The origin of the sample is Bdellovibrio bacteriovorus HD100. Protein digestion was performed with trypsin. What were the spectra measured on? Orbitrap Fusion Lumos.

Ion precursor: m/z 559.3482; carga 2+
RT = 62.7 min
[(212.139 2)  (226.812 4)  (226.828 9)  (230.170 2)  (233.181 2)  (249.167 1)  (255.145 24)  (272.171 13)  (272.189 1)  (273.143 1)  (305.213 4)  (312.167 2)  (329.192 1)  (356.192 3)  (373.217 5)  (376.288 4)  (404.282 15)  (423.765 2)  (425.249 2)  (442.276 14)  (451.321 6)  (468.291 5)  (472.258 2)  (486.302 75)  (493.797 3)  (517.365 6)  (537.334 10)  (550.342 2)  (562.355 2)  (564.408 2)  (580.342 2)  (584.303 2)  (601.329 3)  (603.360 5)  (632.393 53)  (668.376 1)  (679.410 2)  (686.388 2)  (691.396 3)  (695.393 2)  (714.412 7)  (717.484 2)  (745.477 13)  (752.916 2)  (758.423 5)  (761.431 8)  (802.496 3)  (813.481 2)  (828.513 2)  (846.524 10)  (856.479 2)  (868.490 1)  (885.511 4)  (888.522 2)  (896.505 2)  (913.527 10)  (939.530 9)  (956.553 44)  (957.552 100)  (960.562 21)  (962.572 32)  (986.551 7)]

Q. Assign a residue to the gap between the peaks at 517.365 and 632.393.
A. With a residue mass of 115.027, aspartate (D) matches the gap of 115.028.

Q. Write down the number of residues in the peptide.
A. The peptide has 7 residues.

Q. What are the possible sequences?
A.
#1 (tmtpro)-VLDITPR (confidence 0.99)

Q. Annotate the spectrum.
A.
y2 +PR: 272.17
y3 +T: 373.22
y4 +I: 486.30
y5 +D: 601.33
y6 +L: 714.41
b1 +(tmtpro)-V: 404.28
b2 +L: 517.37
b3 +D: 632.39
b4 +I: 745.48
b5 +T: 846.52
y2-NH3: 255.15
y3-NH3: 356.19
y4-H2O: 468.29
y5-NH3: 584.30
b5-H2O: 828.51
a1: 376.29
a4: 717.48
p-H2O^2: 550.34
intact tag: 305.21